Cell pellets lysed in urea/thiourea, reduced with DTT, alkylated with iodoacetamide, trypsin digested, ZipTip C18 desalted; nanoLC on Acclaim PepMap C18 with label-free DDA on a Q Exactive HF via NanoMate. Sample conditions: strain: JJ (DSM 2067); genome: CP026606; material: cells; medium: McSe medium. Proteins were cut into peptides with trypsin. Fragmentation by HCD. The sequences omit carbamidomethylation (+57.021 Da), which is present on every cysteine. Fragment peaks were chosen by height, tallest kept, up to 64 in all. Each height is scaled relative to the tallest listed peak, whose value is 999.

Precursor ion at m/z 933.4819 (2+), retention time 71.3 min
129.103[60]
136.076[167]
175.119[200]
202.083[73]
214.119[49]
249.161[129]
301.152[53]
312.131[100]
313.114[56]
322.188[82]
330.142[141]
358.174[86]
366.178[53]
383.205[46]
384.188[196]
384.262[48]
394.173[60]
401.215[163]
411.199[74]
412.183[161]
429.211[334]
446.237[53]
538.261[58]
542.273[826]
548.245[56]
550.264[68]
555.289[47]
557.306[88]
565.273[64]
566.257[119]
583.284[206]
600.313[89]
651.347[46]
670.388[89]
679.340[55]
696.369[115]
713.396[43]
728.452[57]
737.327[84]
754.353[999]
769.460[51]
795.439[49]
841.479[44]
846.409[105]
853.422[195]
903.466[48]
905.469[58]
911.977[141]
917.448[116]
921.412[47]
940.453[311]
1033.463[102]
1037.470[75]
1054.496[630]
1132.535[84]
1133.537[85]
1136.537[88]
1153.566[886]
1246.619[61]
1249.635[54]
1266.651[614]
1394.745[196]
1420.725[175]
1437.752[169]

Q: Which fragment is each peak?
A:
y1	175.119
y2	322.188
y4	542.273
y6	754.353
y7	853.422
y8	940.453
y9	1054.496
y10	1153.566
y11	1266.651
y12	1437.752
b4	330.142
b5	429.211
b6	600.313
b7	713.396
y6-NH3	737.327
y9-NH3	1037.470
y10-NH3	1136.537
y11-NH3	1249.635
y12-NH3	1420.725
b4-H2O	312.131
b4-NH3	313.114
b5-H2O	411.199
b5-NH3	412.183
b6-NH3	583.284
b7-NH3	696.369
b8-NH3	795.439
a5	401.215
internal-SN	202.083
internal-NV	214.119
internal-SNV	301.152
internal-GSNV	358.174
internal-VK(+43.01)I	384.262
imm Y	136.076

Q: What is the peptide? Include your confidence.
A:
  AGSNVK(+43.01)IVNSVPDGYFR (prob. 90%)

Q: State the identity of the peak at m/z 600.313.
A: m/z 600.313: b6, the first 6 residues (AGSNVK), charge 1+.

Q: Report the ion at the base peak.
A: The ion y6 accounts for m/z 754.353: the last 6 residues (PDGYFR), charge 1+.